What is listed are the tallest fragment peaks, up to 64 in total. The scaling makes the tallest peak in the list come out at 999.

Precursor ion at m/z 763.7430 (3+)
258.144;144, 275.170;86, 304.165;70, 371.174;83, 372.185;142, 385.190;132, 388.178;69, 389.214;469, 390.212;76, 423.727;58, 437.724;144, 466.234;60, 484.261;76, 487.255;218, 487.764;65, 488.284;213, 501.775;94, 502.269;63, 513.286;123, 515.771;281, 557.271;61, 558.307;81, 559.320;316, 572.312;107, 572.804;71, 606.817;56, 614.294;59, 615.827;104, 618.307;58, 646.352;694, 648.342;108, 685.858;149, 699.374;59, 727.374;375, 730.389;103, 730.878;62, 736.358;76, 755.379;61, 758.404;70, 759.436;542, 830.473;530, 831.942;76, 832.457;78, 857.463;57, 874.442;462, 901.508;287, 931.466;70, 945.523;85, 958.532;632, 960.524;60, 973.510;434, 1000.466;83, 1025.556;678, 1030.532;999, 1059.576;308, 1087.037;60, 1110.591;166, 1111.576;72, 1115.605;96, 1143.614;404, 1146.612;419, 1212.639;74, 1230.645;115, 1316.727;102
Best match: AAREEGIFVGISTGAALSAVNQK
Posterior probability: 0.99
Chemical formula: C99H165N29O33
Cleavages seen: 17 of 22
Protein's organism: Myxococcus xanthus
Peak identities:
258.144  y2-NH3+
275.170  y2+
304.165  internal FVG
372.185  y3-NH3+
389.214  y3+
437.724  b8++
487.255  b9++
488.284  y4+
515.771  b10++
557.271  b5+
559.320  y5+
572.312  b11++
606.817  b12-H2O++
614.294  b6+
615.827  b12++
646.352  y6+
685.858  b14-H2O++
699.374  a7+
727.374  b7+
730.389  b15++
759.436  y7+
830.473  y8+
874.442  b8+
901.508  y9+
958.532  y10+
973.510  b9+
1030.532  b10+
1059.576  y11+
1143.614  b11+
1146.612  y12+
1212.639  b12-H2O+
1230.645  b12+
1316.727  y14+

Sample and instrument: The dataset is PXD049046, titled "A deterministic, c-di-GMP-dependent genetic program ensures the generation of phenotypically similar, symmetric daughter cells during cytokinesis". Species of origin: Myxococcus xanthus. Sample conditions: material: cells; treatment: biotin 100 µM and cephalexin 35 µg/ml; time: 4 h; medium: 1% CTT liquid medium; extract: streptavidin enrichment of biotinylated proteins, on-bead tryptic digest. Proteolytic enzyme: trypsin. For these measurements the instrument was Orbitrap Exploris 480 and fragmentation was done by HCD.